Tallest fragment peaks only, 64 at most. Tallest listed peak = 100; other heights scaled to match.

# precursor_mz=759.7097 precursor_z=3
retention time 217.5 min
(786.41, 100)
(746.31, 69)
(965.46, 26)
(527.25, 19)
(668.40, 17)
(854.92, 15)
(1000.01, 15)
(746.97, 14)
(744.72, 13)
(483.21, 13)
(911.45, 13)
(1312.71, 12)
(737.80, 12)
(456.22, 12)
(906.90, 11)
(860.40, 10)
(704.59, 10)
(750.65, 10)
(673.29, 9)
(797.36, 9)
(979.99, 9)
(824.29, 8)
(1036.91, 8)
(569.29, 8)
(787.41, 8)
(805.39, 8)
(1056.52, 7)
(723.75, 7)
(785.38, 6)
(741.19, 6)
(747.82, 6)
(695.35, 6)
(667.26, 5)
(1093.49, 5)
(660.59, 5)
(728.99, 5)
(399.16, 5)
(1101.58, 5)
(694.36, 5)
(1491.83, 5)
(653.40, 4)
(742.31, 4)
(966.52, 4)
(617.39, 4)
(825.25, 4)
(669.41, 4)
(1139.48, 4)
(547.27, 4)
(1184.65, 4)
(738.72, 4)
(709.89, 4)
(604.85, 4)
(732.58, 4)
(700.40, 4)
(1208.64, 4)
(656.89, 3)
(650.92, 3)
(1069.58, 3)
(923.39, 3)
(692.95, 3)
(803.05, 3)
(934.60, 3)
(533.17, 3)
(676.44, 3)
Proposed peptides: {"[TMT6plex]-ENAEIPWDQPAEVLHNW": "99%"}
Elemental formula: C101[13C]4H150N25[15N]O31
Calculated monoisotopic mass: 2276.1065 Da
Mass error: +0.3 ppm
Intensity explained: 67%
Neutral mass: 2276.107 Da
Stretches of unproven order: E1-E4, P6-W7, P10-A11
Peak annotations:
(786.41, 100) b5
(746.31, 69) y12++
(965.46, 26) y8
(527.25, 19) b3-NH3
(668.40, 17) y5
(854.92, 15) b13++
(1000.01, 15) n/a
(746.97, 14) n/a
(744.72, 13) n/a
(483.21, 13) y8++
(911.45, 13) b14++
(1312.71, 12) b9
(737.80, 12) y12-NH3++ or y12-H2O++
(456.22, 12) y3
(906.90, 11) n/a
(860.40, 10) n/a
(704.59, 10) n/a
(750.65, 10) n/a
(673.29, 9) b4
(797.36, 9) y6
(979.99, 9) b15++
(824.29, 8) n/a
(1036.91, 8) b16++
(569.29, 8) y4
(787.41, 8) b5 isotope
(805.39, 8) b12++
(1056.52, 7) n/a
(723.75, 7) n/a
(785.38, 6) n/a
(741.19, 6) n/a
(747.82, 6) n/a
(695.35, 6) n/a
(667.26, 5) n/a
(1093.49, 5) y9
(660.59, 5) n/a
(728.99, 5) n/a
(399.16, 5) y6++
(1101.58, 5) n/a
(694.36, 5) n/a
(1491.83, 5) y12
(653.40, 4) n/a
(742.31, 4) n/a
(966.52, 4) y8 isotope
(617.39, 4) n/a
(825.25, 4) n/a
(669.41, 4) y5 isotope
(1139.48, 4) n/a
(547.27, 4) y9++
(1184.65, 4) b8
(738.72, 4) n/a
(709.89, 4) n/a
(604.85, 4) y10++
(732.58, 4) n/a
(700.40, 4) n/a
(1208.64, 4) y10
(656.89, 3) b9++
(650.92, 3) n/a
(1069.58, 3) b7
(923.39, 3) n/a
(692.95, 3) n/a
(803.05, 3) y13++
(934.60, 3) n/a
(533.17, 3) n/a
(676.44, 3) n/a

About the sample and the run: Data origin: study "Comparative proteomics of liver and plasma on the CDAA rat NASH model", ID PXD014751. Organism of origin: Rattus norvegicus. The sample: strain: Han Wistar (RjHan:WI); time: 12 weeks on diet; diet: CDAA and CSAA animals mixed in one TMT plex. Proteolysis: trypsin. Instrument: Orbitrap Fusion Lumos; fragmentation: CID. Fragments were measured at unit resolution, so match them within 0.5 m/z.